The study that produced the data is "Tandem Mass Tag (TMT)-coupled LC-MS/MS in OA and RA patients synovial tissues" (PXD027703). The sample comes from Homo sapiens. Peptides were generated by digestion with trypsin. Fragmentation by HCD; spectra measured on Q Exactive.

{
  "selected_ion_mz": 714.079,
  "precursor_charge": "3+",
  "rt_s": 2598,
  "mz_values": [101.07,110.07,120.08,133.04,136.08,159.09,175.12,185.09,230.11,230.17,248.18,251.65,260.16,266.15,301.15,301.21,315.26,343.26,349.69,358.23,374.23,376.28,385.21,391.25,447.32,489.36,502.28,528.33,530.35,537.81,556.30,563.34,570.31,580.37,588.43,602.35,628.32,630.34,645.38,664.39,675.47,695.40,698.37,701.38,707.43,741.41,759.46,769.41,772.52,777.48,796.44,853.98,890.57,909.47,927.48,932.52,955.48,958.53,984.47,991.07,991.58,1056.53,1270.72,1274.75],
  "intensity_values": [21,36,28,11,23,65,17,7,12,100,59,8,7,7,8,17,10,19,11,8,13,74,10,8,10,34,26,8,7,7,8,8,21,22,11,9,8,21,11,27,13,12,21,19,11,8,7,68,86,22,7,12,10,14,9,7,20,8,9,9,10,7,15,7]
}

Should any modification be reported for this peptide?
Yes, the peptide has a TMT 6/10/11-plex tag on the N-terminus and a TMT 6/10/11-plex tag on K16.

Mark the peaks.
376.28  y1
489.36  y2
588.43  y3
675.47  y4
772.52  y5
301.21  b1
570.31  b4
698.37  b5
769.41  b6
955.48  b7
1056.53  b8
741.41  a6
301.15  int TQA
101.07  Q immonium
159.09  W immonium
230.17  tag ion

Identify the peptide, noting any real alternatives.
(+229.16)-APGDQAWTQALPSVIK(+229.16) (confidence 99%)